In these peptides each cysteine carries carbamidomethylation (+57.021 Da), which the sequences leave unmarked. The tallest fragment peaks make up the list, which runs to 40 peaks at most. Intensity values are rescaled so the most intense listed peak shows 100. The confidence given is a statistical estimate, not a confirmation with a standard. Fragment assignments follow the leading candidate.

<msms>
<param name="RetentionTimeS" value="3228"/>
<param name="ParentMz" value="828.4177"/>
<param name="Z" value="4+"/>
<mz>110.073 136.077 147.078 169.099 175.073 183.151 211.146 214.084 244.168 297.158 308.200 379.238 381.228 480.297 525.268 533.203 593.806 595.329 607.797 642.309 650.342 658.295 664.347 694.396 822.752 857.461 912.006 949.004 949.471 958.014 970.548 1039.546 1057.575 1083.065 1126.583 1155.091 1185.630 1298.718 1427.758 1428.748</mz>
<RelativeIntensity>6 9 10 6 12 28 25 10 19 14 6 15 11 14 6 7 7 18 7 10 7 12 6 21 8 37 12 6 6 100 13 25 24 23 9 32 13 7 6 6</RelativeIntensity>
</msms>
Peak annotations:
244.17 y2 +PK
381.23 y3 +H
480.30 y4 +V
595.33 y5 +D
694.40 y6 +V
857.46 y7 +Y
970.55 y8 +L
1057.58 y9 +S
1185.63 y10 +Q
1298.72 y11 +L
1427.76 y12 +E
912.01 y16++
211.15 b2 +LP
308.20 b3 +P
379.24 b4 +A
607.80 b13++
664.35 b14++ +I
1039.55 y18-H2O++
1083.07 y19-H2O++
183.15 a2
147.08 int. SS-CO
169.10 int. PA
175.07 int. SS
297.16 int. PAQ
525.27 int. PAQVE
110.07 Imm-H
136.08 Imm-Y
Proposed sequence: LPPAPGPGESSHSICPAQVELQSLYVDVHPK at M+1
Confidence in the match: toss-up
Alternatives: LPPAPGPGESSHSICPAQ[+0.9840]VELQSLYVDVHPK - long shot
The extra dalton could be deamidation or an isotope peak.
Protein: Fc receptor-like protein 4 (FCRL4, Q96PJ5)

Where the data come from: The sample material stems from Homo sapiens. Digestion: trypsin. Fragmented by HCD.